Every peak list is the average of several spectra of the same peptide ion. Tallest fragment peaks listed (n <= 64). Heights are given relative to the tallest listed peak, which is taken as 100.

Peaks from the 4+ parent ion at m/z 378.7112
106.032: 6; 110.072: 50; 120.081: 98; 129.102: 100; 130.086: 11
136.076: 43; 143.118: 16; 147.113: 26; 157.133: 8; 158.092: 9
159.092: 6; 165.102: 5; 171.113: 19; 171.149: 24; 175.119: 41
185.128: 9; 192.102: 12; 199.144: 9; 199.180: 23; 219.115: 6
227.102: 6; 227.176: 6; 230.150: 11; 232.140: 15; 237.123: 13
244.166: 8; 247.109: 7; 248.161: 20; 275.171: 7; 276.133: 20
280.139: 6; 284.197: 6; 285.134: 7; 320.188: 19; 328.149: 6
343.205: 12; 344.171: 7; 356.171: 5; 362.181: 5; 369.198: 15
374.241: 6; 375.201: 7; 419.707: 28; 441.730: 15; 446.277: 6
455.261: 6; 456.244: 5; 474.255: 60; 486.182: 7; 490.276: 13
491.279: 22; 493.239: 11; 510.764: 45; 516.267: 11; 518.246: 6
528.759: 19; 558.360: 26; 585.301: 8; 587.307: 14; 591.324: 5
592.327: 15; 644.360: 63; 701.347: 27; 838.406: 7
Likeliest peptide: TKIIAFHNAFHGR (prob. 99%)
Modified residues: none | Molecular formula: C70H106N22O16 | Monoisotopic mass: 1510.8157 Da | Protein match: Acetylornithine/succinyldiaminopimelate aminotransferase (argD, P18335) | Protein's organism: Escherichia coli
Explained peaks:
ion	m/z
imm(H)	110.072
imm(F)	120.081
y1-NH3	158.092
y1	175.119
b2	230.150
y2	232.140
y7+++	280.139
internal AFH	356.171
y3	369.198
y7++	419.707
b9-NH3++	490.276
y8++	493.239
y4	516.267
y9++	528.759
y10++	585.301
y5	587.307
y6	701.347
y7	838.406

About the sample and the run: Taxonomy: Escherichia coli. Fragmentation = HCD.